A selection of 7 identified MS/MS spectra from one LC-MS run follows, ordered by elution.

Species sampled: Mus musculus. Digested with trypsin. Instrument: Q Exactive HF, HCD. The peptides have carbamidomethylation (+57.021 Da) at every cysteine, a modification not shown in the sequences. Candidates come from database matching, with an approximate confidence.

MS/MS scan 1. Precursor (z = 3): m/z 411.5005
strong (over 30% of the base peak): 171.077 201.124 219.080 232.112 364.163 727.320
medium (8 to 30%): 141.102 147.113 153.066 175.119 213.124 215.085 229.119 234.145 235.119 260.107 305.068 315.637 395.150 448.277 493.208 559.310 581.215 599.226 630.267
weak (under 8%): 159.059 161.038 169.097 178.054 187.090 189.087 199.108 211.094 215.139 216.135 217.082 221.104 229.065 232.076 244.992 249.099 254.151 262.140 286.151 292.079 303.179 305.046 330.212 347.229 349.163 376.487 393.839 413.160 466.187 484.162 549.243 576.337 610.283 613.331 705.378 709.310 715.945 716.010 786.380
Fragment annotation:
| m/z | ion |
|---|---|
| 147.113 | y(1) |
| 219.080 | a(2) |
| 229.065 | b(2)-H2O |
| 262.140 | y(2) |
| 315.637 | y(5)²⁺ |
| 364.163 | y(6)²⁺ |
| 395.150 | PHC internal |
| 466.187 | PHCA internal |
| 484.162 | HCAD internal |
| 493.208 | y(4) |
| 581.215 | PHCAD internal |
| 630.267 | y(5) |
| 709.310 | y(6)-H2O |
| 727.320 | y(6) |
Best hit: DMCVPHCADK (99%)
From protein: Multiple epidermal growth factor-like domains protein 10 (Megf10, Q6DIB5) | Organism: Mus musculus

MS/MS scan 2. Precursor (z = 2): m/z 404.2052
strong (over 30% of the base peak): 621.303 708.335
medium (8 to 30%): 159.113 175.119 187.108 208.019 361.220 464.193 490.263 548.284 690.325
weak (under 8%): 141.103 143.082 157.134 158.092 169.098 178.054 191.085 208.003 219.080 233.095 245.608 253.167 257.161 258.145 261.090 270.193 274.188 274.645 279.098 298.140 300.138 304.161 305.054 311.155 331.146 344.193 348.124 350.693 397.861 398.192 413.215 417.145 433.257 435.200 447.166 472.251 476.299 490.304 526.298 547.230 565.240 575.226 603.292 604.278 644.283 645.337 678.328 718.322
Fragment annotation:
| m/z | ion |
|---|---|
| 158.092 | y(1)-NH3 |
| 159.113 | a(2) |
| 169.098 | b(2)-H2O |
| 175.119 | y(1) |
| 187.108 | b(2) |
| 191.085 | SM-CO internal |
| 219.080 | SM internal |
| 233.095 | ME-CO internal |
| 257.161 | y(2)-NH3 |
| 261.090 | ME internal |
| 274.188 | y(2) |
| 300.138 | b(3)-H2O |
| 311.155 | y(5)²⁺ |
| 344.193 | y(3)-NH3 |
| 348.124 | SME internal |
| 361.220 | y(3) |
| 472.251 | y(4)-H2O |
| 490.263 | y(4) |
| 603.292 | y(5)-H2O |
| 604.278 | y(5)-NH3 |
| 621.303 | y(5) |
| 690.325 | y(6)-H2O |
| 708.335 | y(6) |
Best hit: VSMESVR (99%)
From protein: Alpha-2-macroglobulin-P (A2m, Q6GQT1) | Organism: Mus musculus

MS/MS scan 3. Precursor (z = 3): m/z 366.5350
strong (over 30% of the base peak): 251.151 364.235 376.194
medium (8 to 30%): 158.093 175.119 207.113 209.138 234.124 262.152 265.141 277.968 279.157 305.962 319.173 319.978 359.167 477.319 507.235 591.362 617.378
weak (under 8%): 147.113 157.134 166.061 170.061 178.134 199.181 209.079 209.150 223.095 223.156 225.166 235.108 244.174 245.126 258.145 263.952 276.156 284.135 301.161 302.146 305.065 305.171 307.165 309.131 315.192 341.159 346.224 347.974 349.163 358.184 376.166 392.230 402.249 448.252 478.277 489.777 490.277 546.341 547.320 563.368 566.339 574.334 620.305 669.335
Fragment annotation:
| m/z | ion |
|---|---|
| 158.093 | y(1)-NH3 |
| 175.119 | y(1) |
| 223.156 | a(2) |
| 245.126 | y(2)-NH3 |
| 251.151 | b(2) |
| 262.152 | y(2) |
| 301.161 | y(3)-H2O |
| 302.146 | y(3)-NH3 |
| 319.173 | y(3) |
| 346.224 | b(3)-H2O |
| 358.184 | y(4)-H2O |
| 359.167 | y(4)-NH3 |
| 364.235 | b(3) |
| 376.194 | y(4) |
| 477.319 | b(4) |
| 478.277 | HLLN internal |
| 507.235 | y(5) |
| 563.368 | a(5) |
| 574.334 | b(5)-NH3 |
| 591.362 | b(5) |
Best hit: LHLLNMGGSR (99%)
From protein: Coagulation factor V (F5, O88783) | Organism: Mus musculus

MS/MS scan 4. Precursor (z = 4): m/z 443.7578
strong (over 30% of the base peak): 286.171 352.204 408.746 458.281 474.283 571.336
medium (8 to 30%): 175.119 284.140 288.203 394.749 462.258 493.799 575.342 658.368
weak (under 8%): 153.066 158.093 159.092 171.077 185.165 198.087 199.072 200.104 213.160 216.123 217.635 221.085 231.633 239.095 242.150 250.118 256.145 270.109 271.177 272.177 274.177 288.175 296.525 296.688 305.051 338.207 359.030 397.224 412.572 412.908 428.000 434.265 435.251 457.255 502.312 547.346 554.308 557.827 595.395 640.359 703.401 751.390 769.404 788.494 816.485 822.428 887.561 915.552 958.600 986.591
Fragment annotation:
| m/z | ion |
|---|---|
| 158.093 | y(1)-NH3 |
| 159.092 | immonium W |
| 175.119 | y(1) |
| 185.165 | LV-CO internal |
| 200.104 | AQ internal |
| 213.160 | LV internal |
| 231.633 | b(4)²⁺ |
| 242.150 | IQ internal |
| 256.145 | PW-CO internal |
| 271.177 | y(2)-NH3 |
| 284.140 | PW internal |
| 286.171 | y(4)²⁺ |
| 288.175 | b(5)²⁺ |
| 288.203 | y(2) |
| 352.204 | b(6)²⁺ |
| 397.224 | PWL internal |
| 408.746 | b(7)²⁺ |
| 434.265 | a(4) |
| 457.255 | y(3)-NH3 |
| 458.281 | b(8)²⁺ |
| 462.258 | b(4) |
| 474.283 | y(3) |
| 493.799 | b(9)²⁺ |
| 547.346 | a(5) |
| 554.308 | y(4)-NH3 |
| 557.827 | b(10)²⁺ |
| 571.336 | y(4) |
| 575.342 | b(5) |
| 640.359 | y(5)-H2O |
| 658.368 | y(5) |
| 703.401 | b(6) |
| 769.404 | y(6)-NH3 |
| 788.494 | a(7) |
| 816.485 | b(7) |
| 887.561 | a(8) |
| 915.552 | b(8) |
| 958.600 | a(9) |
| 986.591 | b(9) |
Best hit: RAPHIQLVAQSPWLR (99%)

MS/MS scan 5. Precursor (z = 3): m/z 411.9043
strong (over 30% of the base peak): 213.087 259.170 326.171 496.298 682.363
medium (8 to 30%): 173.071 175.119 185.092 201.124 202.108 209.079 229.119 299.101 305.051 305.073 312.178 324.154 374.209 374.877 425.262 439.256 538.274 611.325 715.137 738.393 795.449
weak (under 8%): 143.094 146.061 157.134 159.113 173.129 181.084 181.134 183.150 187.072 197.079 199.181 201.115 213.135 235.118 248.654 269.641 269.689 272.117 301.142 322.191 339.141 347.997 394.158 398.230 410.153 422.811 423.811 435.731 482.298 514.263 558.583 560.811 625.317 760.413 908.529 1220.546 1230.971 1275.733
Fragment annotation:
| m/z | ion |
|---|---|
| 175.119 | y(1) |
| 183.150 | a(2) |
| 213.135 | y(3)²⁺ |
| 248.654 | y(4)²⁺ |
| 312.178 | y(2) |
| 326.171 | b(3) |
| 374.209 | y(10)³⁺ |
| 398.230 | y(7)²⁺ |
| 425.262 | y(3) |
| 439.256 | b(4) |
| 496.298 | y(4) |
| 560.811 | y(10)²⁺ |
| 611.325 | y(5) |
| 625.317 | PDLIAD internal |
| 682.363 | y(6) |
| 795.449 | y(7) |
| 908.529 | y(8) |
Best hit: LPDLIADALHR (99%)

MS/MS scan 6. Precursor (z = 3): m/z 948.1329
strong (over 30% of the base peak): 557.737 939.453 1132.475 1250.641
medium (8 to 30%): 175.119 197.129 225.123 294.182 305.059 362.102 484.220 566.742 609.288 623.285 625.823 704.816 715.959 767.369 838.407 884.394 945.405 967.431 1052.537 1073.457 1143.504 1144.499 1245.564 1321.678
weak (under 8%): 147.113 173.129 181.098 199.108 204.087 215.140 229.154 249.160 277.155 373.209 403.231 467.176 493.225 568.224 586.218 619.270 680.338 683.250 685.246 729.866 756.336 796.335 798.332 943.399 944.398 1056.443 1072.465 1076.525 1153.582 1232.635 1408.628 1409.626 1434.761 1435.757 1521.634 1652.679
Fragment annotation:
| m/z | ion |
|---|---|
| 175.119 | y(1) |
| 181.098 | PT-H2O internal |
| 197.129 | TL-H2O internal |
| 199.108 | PT internal |
| 215.140 | TL internal |
| 249.160 | IY-CO internal |
| 277.155 | IY internal |
| 373.209 | LTAS internal |
| 403.231 | y(3) |
| 609.288 | b(6)-H2O |
| 625.823 | y(11)²⁺ |
| 680.338 | y(5) |
| 756.336 | b(7) |
| 767.369 | y(6) |
| 838.407 | y(7) |
| 884.394 | b(8) |
| 939.453 | y(8) |
| 967.431 | b(9)-H2O |
| 1052.537 | y(9) |
| 1132.475 | b(10) |
| 1153.582 | y(10) |
| 1232.635 | y(11)-H2O |
| 1245.564 | b(11) |
| 1250.641 | y(11) |
| 1321.678 | y(12) |
| 1408.628 | b(12) |
| 1409.626 | b(12) M+1 |
| 1434.761 | y(13) |
| 1435.757 | y(13) M+1 |
Best hit: LPQGCAEQTM(ox)IYLAPTLTASNYLDR (99%)
From protein: Complement C4-B (C4b, P01029) | Organism: Mus musculus

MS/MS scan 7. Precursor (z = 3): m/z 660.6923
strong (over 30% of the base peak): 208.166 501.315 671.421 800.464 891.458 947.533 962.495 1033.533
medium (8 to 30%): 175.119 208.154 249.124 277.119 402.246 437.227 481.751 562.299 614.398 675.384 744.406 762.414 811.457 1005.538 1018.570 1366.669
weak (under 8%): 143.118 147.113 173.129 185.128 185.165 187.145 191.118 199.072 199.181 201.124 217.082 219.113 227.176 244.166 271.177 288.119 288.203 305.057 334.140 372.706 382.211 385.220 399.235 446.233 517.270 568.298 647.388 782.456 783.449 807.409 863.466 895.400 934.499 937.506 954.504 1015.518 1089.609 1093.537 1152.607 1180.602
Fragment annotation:
| m/z | ion |
|---|---|
| 173.129 | IS-CO internal |
| 175.119 | y(1) |
| 191.118 | b(3)-H2O²⁺ |
| 199.072 | SE-H2O internal |
| 201.124 | IS internal |
| 217.082 | SE internal |
| 219.113 | AF internal |
| 249.124 | FE-CO internal |
| 271.177 | y(2)-NH3 |
| 277.119 | FE internal |
| 288.119 | SEA internal |
| 288.203 | y(2) |
| 334.140 | FEG internal |
| 372.706 | b(6)-H2O²⁺ |
| 382.211 | b(3)-NH3 |
| 385.220 | y(3)-NH3 |
| 399.235 | b(3) |
| 402.246 | y(3) |
| 437.227 | b(7)-H2O²⁺ |
| 446.233 | b(7)²⁺ |
| 481.751 | b(8)²⁺ |
| 501.315 | y(4) |
| 517.270 | b(9)²⁺ |
| 562.299 | b(4) |
| 614.398 | y(5) |
| 647.388 | a(5) |
| 671.421 | y(6) |
| 675.384 | b(5) |
| 744.406 | b(6)-H2O |
| 762.414 | b(6) |
| 782.456 | y(7)-H2O |
| 800.464 | y(7) |
| 863.466 | a(7) |
| 891.458 | b(7) |
| 934.499 | a(8) |
| 947.533 | y(8) |
| 962.495 | b(8) |
| 1005.538 | a(9) |
| 1015.518 | b(9)-H2O |
| 1018.570 | y(9) |
| 1033.533 | b(9) |
| 1089.609 | y(10) |
| 1152.607 | a(10) |
| 1180.602 | b(10) |
| 1366.669 | b(12) |
Best hit: RLEYISEAAFEGLVNLR (99%)
From protein: Leucine-rich repeat-containing protein 4B (Lrrc4b, P0C192) | Organism: Mus musculus